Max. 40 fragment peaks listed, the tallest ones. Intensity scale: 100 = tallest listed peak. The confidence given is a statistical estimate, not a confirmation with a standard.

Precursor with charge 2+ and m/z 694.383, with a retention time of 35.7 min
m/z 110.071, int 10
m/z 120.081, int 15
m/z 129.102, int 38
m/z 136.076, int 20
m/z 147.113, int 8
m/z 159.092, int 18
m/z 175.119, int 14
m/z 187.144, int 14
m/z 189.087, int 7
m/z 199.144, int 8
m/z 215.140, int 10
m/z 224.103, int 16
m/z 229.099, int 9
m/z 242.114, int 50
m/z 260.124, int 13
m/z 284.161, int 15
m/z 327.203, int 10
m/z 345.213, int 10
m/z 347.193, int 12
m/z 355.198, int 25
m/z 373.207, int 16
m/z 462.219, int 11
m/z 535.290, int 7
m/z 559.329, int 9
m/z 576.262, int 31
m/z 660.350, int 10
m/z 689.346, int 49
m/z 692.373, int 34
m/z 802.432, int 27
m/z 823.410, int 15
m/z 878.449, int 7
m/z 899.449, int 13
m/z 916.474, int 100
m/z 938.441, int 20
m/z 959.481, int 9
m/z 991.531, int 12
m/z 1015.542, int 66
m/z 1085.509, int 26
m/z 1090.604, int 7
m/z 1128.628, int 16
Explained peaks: 147.113 y1 +K, 347.193 y3 +AE, 462.219 y4 +D, 576.262 y5 +N, 689.346 y6 +L, 802.432 y7 +L, 916.474 y8 +N, 1015.542 y9 +V, 1128.628 y10 +L, 260.124 b3 +AST, 373.207 b4 +L, 129.102 y1-H2O, 899.449 y8-NH3, 242.114 b3-H2O, 355.198 b4-H2O, 345.213 a4, 187.144 internal TL-CO, 189.087 internal ST, 215.140 internal TL, 327.203 internal LVN
Leading candidate: ASTLVNLLNDAEK
Probability correct: 90%
Modifications: none
Elemental formula: C59H102N16O22
Calculated mass: 1386.7355 Da
Explained intensity: 65%
Neutral mass: 1386.751 Da

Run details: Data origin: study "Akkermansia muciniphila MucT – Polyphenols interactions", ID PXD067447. The analysed material came from Akkermansia muciniphila ATCC BAA-835. Recorded for this sample: strain: MucT (ATCC BAA-835); material: cells; medium: basal medium; treatment: vehicle control; time: 21 h. The digest was prepared with trypsin. Spectra were recorded on Orbitrap Exploris 480 using HCD fragmentation.